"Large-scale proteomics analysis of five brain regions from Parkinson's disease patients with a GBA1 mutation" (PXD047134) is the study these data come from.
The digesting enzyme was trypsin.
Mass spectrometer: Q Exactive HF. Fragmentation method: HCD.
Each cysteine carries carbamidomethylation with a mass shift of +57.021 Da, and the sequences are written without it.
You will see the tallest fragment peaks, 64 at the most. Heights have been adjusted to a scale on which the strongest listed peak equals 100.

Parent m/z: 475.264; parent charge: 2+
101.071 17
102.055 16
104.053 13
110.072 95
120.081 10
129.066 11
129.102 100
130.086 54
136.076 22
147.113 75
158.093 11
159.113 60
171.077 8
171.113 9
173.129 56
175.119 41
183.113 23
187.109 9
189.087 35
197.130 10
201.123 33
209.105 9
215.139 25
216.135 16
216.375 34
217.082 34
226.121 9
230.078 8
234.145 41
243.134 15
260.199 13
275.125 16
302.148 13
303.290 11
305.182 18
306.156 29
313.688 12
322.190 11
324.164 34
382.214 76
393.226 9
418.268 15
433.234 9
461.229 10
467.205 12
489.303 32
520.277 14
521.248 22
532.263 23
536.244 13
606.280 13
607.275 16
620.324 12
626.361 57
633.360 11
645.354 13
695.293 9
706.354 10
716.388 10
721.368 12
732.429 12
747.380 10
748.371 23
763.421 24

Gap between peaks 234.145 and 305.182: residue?
They sit 71.037 apart, and that matches alanine (A) (residue mass 71.037).

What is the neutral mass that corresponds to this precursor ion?
948.513 Da, which is the difference m/z − 1.00728 multiplied by 2.

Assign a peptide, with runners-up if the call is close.
SVHHALASK
Confidence: almost certain

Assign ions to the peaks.
110.072 [Imm-H]; 129.102 [y1-H2O]; 130.086 [y1-NH3]; 147.113 [y1]; 159.113 [a2]; 187.109 [b2]; 201.123 [y4-NH3 2+]; 209.105 [HA internal]; 216.135 [y2-H2O]; 234.145 [y2]; 275.125 [HH internal]; 305.182 [y3]; 306.156 [b3-H2O]; 313.688 [y6 2+]; 322.190 [HAL internal]; 324.164 [b3]; 382.214 [y7 2+]; 393.226 [HALA internal]; 418.268 [y4]; 433.234 [a4]; 461.229 [b4]; 489.303 [y5]; 532.263 [b5]; 626.361 [y6]; 645.354 [b6]; 716.388 [b7]; 763.421 [y7]

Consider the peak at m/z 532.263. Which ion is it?
The signal at m/z 532.263 is annotated b5: the first 5 residues (SVHHA), charge 1+.

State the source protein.
PH and SEC7 domain-containing protein 3 (PSD3, Q9NYI0), residues 847 to 855.

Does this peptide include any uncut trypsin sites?
The peptide contains none.

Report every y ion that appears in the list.
y1, y2, y3, y4, y5, y6 and y7.